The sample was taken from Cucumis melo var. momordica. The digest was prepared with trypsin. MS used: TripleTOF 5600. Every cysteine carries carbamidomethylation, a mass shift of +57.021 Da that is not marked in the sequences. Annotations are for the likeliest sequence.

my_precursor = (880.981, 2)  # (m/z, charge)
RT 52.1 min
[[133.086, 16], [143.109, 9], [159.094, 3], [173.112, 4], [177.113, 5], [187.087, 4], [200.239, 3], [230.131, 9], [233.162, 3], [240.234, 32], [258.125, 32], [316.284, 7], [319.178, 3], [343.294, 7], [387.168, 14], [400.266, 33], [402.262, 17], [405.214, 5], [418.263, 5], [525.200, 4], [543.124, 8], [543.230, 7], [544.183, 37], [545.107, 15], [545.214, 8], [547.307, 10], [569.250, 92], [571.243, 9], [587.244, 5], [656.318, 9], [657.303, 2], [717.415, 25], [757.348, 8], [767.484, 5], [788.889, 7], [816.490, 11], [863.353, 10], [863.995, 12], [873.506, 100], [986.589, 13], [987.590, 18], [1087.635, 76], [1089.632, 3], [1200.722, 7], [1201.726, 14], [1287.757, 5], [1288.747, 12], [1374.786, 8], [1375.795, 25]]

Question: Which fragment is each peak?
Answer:
| m/z | ion |
|---|---|
| 873.506 | y9 |
| 1087.635 | y11 |
| 258.125 | b2 |
| 717.415 | y7 |
| 387.168 | b3 |
| 986.589 | y10 |
| 816.490 | y8 |
| 547.307 | y5 |
| 230.131 | a2 |
| 757.348 | b7-H2O |
| 1374.786 | y14 |
| 1200.722 | y12 |
| 1287.757 | y13 |
| 418.263 | y4 |
| 159.094 | imm(W) |

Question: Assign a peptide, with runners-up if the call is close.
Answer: AWESSLTIGVGIEASIK - confident

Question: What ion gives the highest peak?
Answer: m/z 873.506 is due to y9, that is, the last 9 residues (GVGIEASIK), charge 1+.

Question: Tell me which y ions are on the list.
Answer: y4, y5, y7, y8, y9, y10, y11, y12, y13 and y14.

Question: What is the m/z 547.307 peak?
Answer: m/z 547.307 = y5; the last 5 residues (EASIK), charge 1+.

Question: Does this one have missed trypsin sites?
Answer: Zero.